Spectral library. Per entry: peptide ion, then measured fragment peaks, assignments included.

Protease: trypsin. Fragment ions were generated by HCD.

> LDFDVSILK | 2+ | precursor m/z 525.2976
120.081 -> I=28 immonium F | 129.103 -> I=20 y1-H2O | 130.087 -> I=11 y1-NH3 |
147.113 -> I=24 y1 | 159.113 -> I=27 | 173.129 -> I=77 |
175.119 -> I=10 | 183.113 -> I=17 | 183.149 -> I=9 |
187.108 -> I=7 | 201.124 -> I=59 a2 | 231.061 -> I=8 |
233.165 -> I=10 | 260.197 -> I=43 y2 | 261.160 -> I=13 |
282.182 -> I=7 | 330.130 -> I=10 | 350.135 -> I=10 |
373.281 -> I=16 y3 | 376.187 -> I=11 b3 | 378.130 -> I=70 DFD internal |
399.151 -> I=10 | 445.209 -> I=10 | 463.219 -> I=15 a4 |
477.199 -> I=8 DFDV internal | 491.214 -> I=49 b4 | 520.350 -> I=33 |
546.220 -> I=21 | 562.287 -> I=13 a5 | 590.283 -> I=12 b5 |
604.298 -> I=14 | 635.377 -> I=35 | 645.411 -> I=8 |
646.412 -> I=21 | 647.414 -> I=23 | 659.303 -> I=11 b6-H2O |
750.404 -> I=100 | 761.456 -> I=10 | 849.472 -> I=53 |
936.504 -> I=75 y8
P(correct): 95%